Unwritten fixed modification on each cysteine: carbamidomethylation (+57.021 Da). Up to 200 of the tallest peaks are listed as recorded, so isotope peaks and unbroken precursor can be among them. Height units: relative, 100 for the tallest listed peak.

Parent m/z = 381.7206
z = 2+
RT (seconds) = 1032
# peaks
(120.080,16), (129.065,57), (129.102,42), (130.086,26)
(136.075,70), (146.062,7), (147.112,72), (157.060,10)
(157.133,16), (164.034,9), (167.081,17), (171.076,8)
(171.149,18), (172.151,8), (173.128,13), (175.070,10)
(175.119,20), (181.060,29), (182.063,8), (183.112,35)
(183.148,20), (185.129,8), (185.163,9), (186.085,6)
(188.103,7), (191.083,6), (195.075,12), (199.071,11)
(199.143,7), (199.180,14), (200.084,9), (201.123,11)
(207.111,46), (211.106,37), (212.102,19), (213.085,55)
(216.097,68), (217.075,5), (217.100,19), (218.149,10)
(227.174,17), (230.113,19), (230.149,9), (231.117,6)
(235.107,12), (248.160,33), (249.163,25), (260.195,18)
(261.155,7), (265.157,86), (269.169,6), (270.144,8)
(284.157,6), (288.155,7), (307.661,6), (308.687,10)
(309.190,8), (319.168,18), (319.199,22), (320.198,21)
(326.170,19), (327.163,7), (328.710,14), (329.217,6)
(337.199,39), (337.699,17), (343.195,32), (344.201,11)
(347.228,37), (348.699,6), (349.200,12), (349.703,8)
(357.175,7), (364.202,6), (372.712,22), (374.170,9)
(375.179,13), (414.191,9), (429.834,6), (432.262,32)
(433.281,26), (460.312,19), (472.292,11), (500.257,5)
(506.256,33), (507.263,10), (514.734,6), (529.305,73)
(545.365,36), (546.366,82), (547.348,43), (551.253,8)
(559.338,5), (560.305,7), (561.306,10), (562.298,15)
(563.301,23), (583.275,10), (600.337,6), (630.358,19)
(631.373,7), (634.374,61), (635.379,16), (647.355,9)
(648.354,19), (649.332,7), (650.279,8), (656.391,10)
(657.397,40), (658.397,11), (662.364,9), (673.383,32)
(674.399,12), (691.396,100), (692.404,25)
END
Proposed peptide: AGSSLSIK (0.99)
Molecular formula: C32H59N9O12
Theoretical neutral mass: 761.4283 Da
Precursor mass error: -2.2 ppm
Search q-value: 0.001
Measured neutral mass: 761.427 Da
Explained peaks: [(691.396, "y_7"), (147.112, "y_1"), (216.097, "b_3"), (634.374, "y_6"), (129.065, "b_2"), (547.348, "y_5"), (129.102, "y_1-H2O"), (337.199, "y_7-H2O++"), (347.228, "y_3"), (673.383, "y_7-H2O"), (130.086, "y_1-NH3"), (692.404, "y_7 isotope"), (372.712, "parent-H2O++"), (217.100, "b_3 isotope"), (460.312, "y_4"), (260.195, "y_2"), (337.699, "y_7-H2O++ isotope"), (635.379, "y_6 isotope"), (308.687, "y_6-H2O++"), (270.144, "int SSL-H2O"), (309.190, "y_6-H2O++ isotope"), (288.155, "int SSL"), (188.103, "a_3"), (329.217, "y_3-H2O")]

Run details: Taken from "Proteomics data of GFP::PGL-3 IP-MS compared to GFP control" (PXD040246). The material is from Caenorhabditis elegans. Embryo extracts incubated with GFP-Trap beads, washed, boiled in SDS buffer, SDS-PAGE and in-gel digestion; nanoLC (C18, 73-min gradient) on Orbitrap Exploris 480 with FAIMS Pro (CV -45/-65), DDA, label-free quantification. Recorded for this sample: material: embryos; treatment: heat stress (26 °C); extract: GFP-Trap immunoprecipitation. The digesting enzyme was trypsin. For these measurements the instrument was Orbitrap Exploris 480 and fragmentation was done by HCD.